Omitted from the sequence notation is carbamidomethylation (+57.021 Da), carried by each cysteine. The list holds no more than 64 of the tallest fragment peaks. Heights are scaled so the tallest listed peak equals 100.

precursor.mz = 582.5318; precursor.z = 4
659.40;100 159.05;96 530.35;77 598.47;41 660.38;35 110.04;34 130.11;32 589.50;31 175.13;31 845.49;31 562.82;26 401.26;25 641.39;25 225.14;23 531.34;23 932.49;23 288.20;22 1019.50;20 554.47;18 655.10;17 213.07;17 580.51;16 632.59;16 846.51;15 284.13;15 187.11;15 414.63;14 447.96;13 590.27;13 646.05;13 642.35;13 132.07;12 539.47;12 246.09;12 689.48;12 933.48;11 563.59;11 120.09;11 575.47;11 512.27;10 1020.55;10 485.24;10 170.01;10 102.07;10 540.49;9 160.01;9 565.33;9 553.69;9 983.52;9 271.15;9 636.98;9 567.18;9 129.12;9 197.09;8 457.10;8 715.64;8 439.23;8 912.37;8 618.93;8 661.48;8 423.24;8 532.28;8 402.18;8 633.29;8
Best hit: HSWGKDNSPDALSSWEELLR (very strong)
Precursor mass error: +0.1 ppm
Intensity explained: 64%
Taxon: Mus musculus
Residues whose order the peaks leave open: H1-S2, W3-S8, P9-D10
Annotated peaks:
659.40;100(y5) 159.05;96(imm(W)) 530.35;77(y4) 598.47;41(b11 2+) 660.38;35(y5 13C) 110.04;34(imm(H)) 130.11;32(?) 589.50;31(b11-H2O 2+) 175.13;31(y1) 845.49;31(y6) 562.82;26(b10 2+) 401.26;25(y3) 641.39;25(y5-H2O) 225.14;23(b2) 531.34;23(y4 13C) 932.49;23(y7) 288.20;22(y2) 1019.50;20(y8) 554.47;18(?) 655.10;17(b12 2+) 213.07;17(?) 580.51;16(?) 632.59;16(?) 846.51;15(y6 13C) 284.13;15(?) 187.11;15(?) 414.63;14(?) 447.96;13(?) 590.27;13(?) 646.05;13(b12-H2O 2+) 642.35;13(?) 132.07;12(?) 539.47;12(?) 246.09;12(?) 689.48;12(b13-H2O 2+) 933.48;11(y7 13C) 563.59;11(?) 120.09;11(?) 575.47;11(?) 512.27;10(?) 1020.55;10(?) 485.24;10(?) 170.01;10(?) 102.07;10(?) 540.49;9(?) 160.01;9(?) 565.33;9(?) 553.69;9(?) 983.52;9(?) 271.15;9(y2-NH3) 636.98;9(?) 567.18;9(?) 129.12;9(?) 197.09;8(a2) 457.10;8(?) 715.64;8(?) 439.23;8(?) 912.37;8(b8) 618.93;8(?) 661.48;8(?) 423.24;8(y6 2+) 532.28;8(?) 402.18;8(y3 13C) 633.29;8(?)

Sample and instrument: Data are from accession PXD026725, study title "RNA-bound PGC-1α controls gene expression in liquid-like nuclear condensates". Origin (species): Mus musculus. Digest: trypsin. Low-resolution MS/MS; allow 0.5 m/z on fragment masses.